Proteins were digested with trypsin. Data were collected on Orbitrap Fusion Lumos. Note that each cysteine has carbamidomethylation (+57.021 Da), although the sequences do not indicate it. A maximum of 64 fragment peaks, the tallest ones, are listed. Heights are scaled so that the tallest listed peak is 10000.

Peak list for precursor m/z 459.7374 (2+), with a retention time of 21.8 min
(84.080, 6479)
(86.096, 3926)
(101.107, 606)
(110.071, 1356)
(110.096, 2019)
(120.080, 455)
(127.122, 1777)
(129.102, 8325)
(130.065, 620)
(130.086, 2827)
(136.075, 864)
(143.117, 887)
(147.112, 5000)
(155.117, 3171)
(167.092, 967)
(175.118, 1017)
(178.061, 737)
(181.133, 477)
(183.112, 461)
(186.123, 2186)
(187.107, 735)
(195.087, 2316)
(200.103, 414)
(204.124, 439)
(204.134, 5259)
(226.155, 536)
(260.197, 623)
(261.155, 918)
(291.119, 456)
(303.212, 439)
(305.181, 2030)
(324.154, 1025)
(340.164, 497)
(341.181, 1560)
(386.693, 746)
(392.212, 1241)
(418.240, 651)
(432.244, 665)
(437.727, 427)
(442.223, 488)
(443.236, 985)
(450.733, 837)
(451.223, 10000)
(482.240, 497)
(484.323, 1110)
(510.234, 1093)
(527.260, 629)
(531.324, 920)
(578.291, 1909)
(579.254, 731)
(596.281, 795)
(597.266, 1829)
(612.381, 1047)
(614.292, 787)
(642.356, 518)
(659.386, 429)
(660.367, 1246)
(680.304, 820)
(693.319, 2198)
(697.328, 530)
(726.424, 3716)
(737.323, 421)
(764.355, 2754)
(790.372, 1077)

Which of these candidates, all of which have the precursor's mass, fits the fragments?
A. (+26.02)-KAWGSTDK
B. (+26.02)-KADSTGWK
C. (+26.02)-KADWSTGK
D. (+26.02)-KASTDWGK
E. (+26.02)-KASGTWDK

(C)
Matching b and y ions: 5 for A, 7 for B, 12 for C, 6 for D and 5 for E.

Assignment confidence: 90%
Peak annotations: 84.08 = imm K-NH3 | 101.11 = imm K | 127.12 = a1 | 129.10 = y1-H2O | 130.09 = y1-NH3 | 147.11 = y1 | 155.12 = b1 | 186.12 = y2-H2O | 187.11 = y2-NH3 | 204.13 = y2 | 226.16 = b2 | 305.18 = y3 | 324.15 = b3-NH3 | 341.18 = b3 | 392.21 = y4 | 450.73 = parent-H2O 2+ | 451.22 = parent-NH3 2+ | 510.23 = b4-NH3 | 527.26 = b4 | 578.29 = y5 | 596.28 = b5-H2O | 597.27 = b5-NH3 | 614.29 = b5 | 693.32 = y6 | 697.33 = b6-H2O | 764.36 = y7